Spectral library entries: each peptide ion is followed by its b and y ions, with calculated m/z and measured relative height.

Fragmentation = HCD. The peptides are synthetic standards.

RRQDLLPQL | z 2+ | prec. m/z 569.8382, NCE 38
132.102 = 4 "y1"
260.160 = 10 "y2"
278.651 = 100 "b4++"
313.210 = 7 "b2"
335.193 = 31 "b5++"
357.213 = 51 "y3"
391.735 = 30 "b6++"
440.262 = 17 "b7++"
441.268 = 3 "b3"
470.297 = 3 "y4"
504.291 = 16 "b8++"
556.295 = 22 "b4"
583.381 = 1 "y5"
669.379 = 11 "b5"
782.463 = 13 "b6"
982.568 = 1 "y8"
1007.574 = 1 "b8"

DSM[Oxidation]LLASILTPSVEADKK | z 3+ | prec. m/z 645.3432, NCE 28
147.113 = 6 "y1"
203.066 = 5 "b2"
275.208 = 14 "y2"
350.102 = 50 "b3"
388.711 = 1 "y7++"
390.235 = 3 "y3"
437.237 = 49 "y8++"
461.272 = 6 "y4"
463.186 = 22 "b4"
487.761 = 16 "y9++"
544.303 = 8 "y10++"
576.270 = 13 "b5"
590.314 = 8 "y5"
600.845 = 5 "y11++"
644.361 = 19 "y12++"
647.307 = 8 "b6"
679.880 = 37 "y13++"
689.383 = 5 "y6"
734.339 = 7 "b7"
736.422 = 27 "y14++"
776.415 = 9 "y7"
792.964 = 18 "y15++"
847.423 = 3 "b8"
866.482 = 8 "y16++"
873.468 = 100 "y8"
960.507 = 3 "b9"
974.515 = 40 "y9"
1087.599 = 22 "y10"
1200.683 = 3 "y11"
1287.715 = 3 "y12"
1358.753 = 2 "y13"

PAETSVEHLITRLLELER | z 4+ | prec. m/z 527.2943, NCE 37
169.097 = 25 "b2"
175.119 = 38 "y1"
298.140 = 14 "b3"
304.162 = 4 "y2"
399.187 = 12 "b4"
417.246 = 12 "y3"
426.198 = 14 "b8++"
464.949 = 36 "y11+++"
486.219 = 8 "b5"
507.963 = 6 "y12+++"
515.306 = 23 "y8++"
540.986 = 5 "y13+++"
546.288 = 9 "y4"
569.997 = 12 "y14+++"
571.848 = 86 "y9++"
585.288 = 5 "b6"
603.679 = 23 "y15+++"
628.390 = 100 "y10++"
646.693 = 8 "y16+++"
659.372 = 8 "y5"
670.372 = 10 "y17+++"
696.920 = 86 "y11++"
761.441 = 89 "y12++"
772.456 = 11 "y6"
810.975 = 38 "y13++"
845.462 = 4 "b15++"
854.491 = 71 "y14++"
905.015 = 57 "y15++"
969.536 = 7 "y16++"